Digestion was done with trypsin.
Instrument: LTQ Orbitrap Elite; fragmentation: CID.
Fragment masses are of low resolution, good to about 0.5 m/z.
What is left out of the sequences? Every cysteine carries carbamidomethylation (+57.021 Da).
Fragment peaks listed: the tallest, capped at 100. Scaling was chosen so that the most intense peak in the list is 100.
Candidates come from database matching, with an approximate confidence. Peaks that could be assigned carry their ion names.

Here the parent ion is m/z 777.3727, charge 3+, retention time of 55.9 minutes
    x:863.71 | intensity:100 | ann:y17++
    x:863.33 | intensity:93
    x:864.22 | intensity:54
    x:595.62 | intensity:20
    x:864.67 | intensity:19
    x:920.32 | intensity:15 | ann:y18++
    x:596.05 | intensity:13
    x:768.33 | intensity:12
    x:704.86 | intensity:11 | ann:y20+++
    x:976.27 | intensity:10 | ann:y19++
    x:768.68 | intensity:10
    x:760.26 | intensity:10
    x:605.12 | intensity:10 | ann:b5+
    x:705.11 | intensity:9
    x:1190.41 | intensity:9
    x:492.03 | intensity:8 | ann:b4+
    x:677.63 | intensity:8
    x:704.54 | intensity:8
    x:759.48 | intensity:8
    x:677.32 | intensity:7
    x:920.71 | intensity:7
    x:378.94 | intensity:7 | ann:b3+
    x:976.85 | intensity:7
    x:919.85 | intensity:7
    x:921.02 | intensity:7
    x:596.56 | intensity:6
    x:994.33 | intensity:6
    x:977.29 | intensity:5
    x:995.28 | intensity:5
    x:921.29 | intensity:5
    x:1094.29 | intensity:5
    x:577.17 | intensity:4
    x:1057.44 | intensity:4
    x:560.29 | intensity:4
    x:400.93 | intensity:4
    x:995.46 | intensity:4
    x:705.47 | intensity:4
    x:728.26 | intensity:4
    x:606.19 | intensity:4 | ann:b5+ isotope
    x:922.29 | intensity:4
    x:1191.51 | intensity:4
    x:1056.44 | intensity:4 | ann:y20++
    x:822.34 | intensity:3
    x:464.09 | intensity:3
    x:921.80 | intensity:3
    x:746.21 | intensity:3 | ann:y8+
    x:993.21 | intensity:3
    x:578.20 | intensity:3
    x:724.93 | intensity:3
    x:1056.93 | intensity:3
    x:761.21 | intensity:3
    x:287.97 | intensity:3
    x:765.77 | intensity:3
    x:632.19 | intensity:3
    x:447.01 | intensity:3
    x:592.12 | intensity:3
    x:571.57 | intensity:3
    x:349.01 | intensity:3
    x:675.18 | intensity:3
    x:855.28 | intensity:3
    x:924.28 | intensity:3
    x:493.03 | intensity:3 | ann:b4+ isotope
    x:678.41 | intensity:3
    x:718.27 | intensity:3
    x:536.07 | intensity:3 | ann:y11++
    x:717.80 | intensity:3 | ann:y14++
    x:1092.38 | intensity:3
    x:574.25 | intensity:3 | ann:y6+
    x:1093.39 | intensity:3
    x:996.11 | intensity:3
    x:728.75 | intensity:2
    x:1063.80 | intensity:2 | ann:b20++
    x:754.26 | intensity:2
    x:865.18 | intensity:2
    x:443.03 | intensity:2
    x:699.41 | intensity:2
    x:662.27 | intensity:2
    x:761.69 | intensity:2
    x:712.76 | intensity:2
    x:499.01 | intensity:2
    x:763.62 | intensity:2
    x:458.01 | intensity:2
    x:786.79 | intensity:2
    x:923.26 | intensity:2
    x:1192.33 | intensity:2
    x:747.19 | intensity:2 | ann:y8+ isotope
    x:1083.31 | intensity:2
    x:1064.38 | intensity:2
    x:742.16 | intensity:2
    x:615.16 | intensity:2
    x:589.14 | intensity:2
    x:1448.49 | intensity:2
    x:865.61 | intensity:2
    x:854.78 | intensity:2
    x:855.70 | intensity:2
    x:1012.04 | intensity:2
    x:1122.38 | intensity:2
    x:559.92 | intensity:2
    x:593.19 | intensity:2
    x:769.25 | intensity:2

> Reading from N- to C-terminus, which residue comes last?
Lysine [K].

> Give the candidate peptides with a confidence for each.
FACLIPGHYEAGMHGDVTVAGK
Match confidence: secure

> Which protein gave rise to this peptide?
Copper oxidase (A4A59_36425, A0A154IQB7, Rhizobium leguminosarum), residues 138 to 159 (not unique: other genes encoding it, 14).

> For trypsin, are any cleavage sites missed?
Missed sites: 0.